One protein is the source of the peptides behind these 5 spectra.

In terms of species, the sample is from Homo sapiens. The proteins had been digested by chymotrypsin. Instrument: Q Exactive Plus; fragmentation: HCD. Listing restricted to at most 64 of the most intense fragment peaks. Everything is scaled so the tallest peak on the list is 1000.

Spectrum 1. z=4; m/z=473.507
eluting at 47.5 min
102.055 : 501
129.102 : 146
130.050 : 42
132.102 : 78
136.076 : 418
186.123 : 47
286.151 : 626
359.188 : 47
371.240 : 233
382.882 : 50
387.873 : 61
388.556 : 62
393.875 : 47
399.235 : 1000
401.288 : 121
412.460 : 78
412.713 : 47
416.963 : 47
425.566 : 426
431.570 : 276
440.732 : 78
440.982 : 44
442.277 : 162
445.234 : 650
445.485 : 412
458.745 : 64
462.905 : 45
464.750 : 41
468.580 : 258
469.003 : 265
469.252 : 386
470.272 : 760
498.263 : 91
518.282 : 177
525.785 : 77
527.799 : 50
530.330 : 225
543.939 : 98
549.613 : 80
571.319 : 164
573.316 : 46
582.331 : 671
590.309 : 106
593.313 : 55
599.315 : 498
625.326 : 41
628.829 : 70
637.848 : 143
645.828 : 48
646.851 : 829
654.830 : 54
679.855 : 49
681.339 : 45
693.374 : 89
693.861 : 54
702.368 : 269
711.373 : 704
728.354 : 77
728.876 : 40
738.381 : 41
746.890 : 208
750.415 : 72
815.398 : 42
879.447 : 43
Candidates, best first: {"RELAEEKREGYERLL": "99%"}
Peak assignments:
102.055,immonium E
132.102,y1
136.076,immonium Y
286.151,b2
371.240,a3
388.556,y9³⁺
399.235,b3
401.288,y3
431.570,y10³⁺
442.277,a4
469.003,p-H2O⁴⁺
469.252,p-NH3⁴⁺
470.272,b4
498.263,y12³⁺
518.282,y8²⁺
530.330,y4
549.613,b13³⁺
571.319,a5
582.331,y9²⁺
599.315,b5
637.848,y10-H2O²⁺
646.851,y10²⁺
681.339,b11²⁺
702.368,y11-H2O²⁺
711.373,y11²⁺
728.354,b6
738.381,y12-NH3²⁺
746.890,y12²⁺
750.415,y6
815.398,b13-NH3²⁺

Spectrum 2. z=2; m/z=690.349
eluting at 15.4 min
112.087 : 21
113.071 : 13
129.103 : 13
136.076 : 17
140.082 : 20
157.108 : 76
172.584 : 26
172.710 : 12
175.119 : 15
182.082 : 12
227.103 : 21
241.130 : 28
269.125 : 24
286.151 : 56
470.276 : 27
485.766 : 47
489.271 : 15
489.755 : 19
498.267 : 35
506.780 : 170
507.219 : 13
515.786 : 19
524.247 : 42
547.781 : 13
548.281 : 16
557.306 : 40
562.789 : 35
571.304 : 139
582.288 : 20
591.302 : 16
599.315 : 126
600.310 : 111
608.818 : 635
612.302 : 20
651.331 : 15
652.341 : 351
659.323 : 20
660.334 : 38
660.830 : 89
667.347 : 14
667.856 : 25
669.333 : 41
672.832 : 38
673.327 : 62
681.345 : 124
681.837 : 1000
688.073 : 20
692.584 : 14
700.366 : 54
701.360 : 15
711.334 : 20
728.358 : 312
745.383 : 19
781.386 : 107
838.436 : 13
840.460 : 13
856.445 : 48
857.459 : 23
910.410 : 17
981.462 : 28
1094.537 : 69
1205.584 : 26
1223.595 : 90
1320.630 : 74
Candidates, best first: {"RELAEEKREGY": "99%"}
Peak assignments:
112.087,immonium R-NH3
136.076,immonium Y
182.082,y1
269.125,b2-NH3
286.151,b2
470.276,b4
498.267,b8-NH3²⁺
506.780,b8²⁺
507.219,y4-NH3
524.247,y4
547.781,y9²⁺
548.281,y9²⁺ isotope
562.789,b9-NH3²⁺
571.304,b9²⁺
582.288,b5-NH3
591.302,b10-NH3²⁺
599.315,b5
612.302,y10²⁺
652.341,y5
681.345,p-H2O²⁺
681.837,p-NH3²⁺
700.366,a6
711.334,b6-NH3
728.358,b6
781.386,y6
838.436,b7-H2O
856.445,b7
910.410,y7
981.462,y8
1094.537,y9
1205.584,y10-H2O
1223.595,y10

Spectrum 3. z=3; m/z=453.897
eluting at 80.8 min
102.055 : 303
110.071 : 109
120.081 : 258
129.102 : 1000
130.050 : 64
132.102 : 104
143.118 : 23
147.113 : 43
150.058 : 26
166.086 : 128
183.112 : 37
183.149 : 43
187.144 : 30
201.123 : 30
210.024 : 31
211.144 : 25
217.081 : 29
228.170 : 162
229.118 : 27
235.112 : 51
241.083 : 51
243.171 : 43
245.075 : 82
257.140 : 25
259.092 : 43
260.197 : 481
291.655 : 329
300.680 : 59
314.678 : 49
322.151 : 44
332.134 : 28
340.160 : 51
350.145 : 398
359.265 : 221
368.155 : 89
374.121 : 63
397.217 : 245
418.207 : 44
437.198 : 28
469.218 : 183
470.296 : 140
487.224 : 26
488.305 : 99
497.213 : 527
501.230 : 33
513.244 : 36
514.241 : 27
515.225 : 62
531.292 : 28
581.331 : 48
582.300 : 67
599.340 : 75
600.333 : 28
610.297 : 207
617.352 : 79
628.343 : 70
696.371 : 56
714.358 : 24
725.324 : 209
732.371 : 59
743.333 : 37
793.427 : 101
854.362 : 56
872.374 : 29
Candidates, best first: {"ETHFLDEEVKL": "99%"}
Peak assignments:
102.055,a1
110.071,immonium H
120.081,immonium F
132.102,y1
201.123,LD-CO internal
217.081,DE-CO internal
228.170,VK internal
229.118,LD internal
241.083,EE-H2O internal
243.171,y2-NH3
245.075,DE internal
259.092,EE internal
260.197,y2
340.160,a3
350.145,b3-H2O
359.265,y3
368.155,b3
374.121,DEE internal
470.296,y4-H2O
488.305,y4
497.213,b4-H2O
513.244,HFLD internal
515.225,b4
599.340,y5-H2O
610.297,b5-H2O
617.352,y5
714.358,y6-H2O
725.324,b6-H2O
732.371,y6
743.333,b6
854.362,b7-H2O
872.374,b7

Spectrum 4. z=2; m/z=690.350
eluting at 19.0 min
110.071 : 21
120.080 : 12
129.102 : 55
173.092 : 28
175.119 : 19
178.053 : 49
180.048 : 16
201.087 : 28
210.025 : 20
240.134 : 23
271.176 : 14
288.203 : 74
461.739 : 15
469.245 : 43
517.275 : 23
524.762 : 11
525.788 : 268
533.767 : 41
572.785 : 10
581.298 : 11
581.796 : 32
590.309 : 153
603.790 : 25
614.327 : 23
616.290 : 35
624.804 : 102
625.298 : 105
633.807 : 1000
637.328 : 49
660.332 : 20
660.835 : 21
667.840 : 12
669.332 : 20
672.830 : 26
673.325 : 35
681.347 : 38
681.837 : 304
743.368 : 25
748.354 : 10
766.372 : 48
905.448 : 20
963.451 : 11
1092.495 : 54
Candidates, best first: {"AEEKREGYERL": "99%"}
Peak assignments:
173.092,a2
201.087,b2
271.176,y2-NH3
288.203,y2
461.739,y7²⁺
517.275,y8-NH3²⁺
525.788,y8²⁺
581.298,y9-H2O²⁺
581.796,y9-NH3²⁺
590.309,y9²⁺
614.327,b5
616.290,b10-NH3²⁺
624.804,b10²⁺
637.328,y5
681.347,p-H2O²⁺
681.837,p-NH3²⁺
743.368,b6
766.372,y6
905.448,y7-NH3
963.451,b8
1092.495,b9

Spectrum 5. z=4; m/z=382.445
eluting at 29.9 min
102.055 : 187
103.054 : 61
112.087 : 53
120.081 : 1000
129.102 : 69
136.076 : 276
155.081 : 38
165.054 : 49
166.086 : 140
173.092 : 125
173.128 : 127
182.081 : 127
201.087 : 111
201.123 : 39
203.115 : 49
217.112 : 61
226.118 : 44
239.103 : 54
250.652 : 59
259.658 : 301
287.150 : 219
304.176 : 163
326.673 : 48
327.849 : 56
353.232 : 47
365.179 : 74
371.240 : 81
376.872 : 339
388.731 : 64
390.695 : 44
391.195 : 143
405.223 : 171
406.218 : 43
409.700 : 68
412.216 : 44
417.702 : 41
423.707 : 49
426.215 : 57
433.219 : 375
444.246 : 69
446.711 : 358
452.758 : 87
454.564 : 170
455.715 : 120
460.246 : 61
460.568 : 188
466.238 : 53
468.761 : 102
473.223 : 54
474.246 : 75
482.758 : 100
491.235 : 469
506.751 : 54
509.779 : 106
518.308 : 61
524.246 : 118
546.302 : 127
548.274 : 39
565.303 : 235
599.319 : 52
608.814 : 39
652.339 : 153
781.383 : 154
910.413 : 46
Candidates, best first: {"FRELAEEKREGY": "99%"}
Peak assignments:
102.055,immonium E
112.087,immonium R-NH3
120.081,immonium F
136.076,immonium Y
173.092,AE-CO internal
182.081,y1
201.087,AE internal
217.112,b3²⁺
239.103,y2
287.150,b2-NH3
304.176,b2
326.673,y5²⁺
365.179,b6-NH3²⁺
391.195,y6²⁺
405.223,a3
433.219,b3
446.711,y7-H2O²⁺
455.715,y7²⁺
460.568,y11³⁺
491.235,y8²⁺
518.308,a4
524.246,y4
546.302,b4
652.339,y5
781.383,y6

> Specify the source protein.
Ferritin light chain (FTL, P02792).

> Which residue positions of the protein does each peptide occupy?
FRELAEEKREGY (52-63), RELAEEKREGY (53-63), RELAEEKREGYERLL (53-67), AEEKREGYERL (56-66), ETHFLDEEVKL (131-141).

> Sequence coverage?
Covered: 27 of 175 residues = 15%.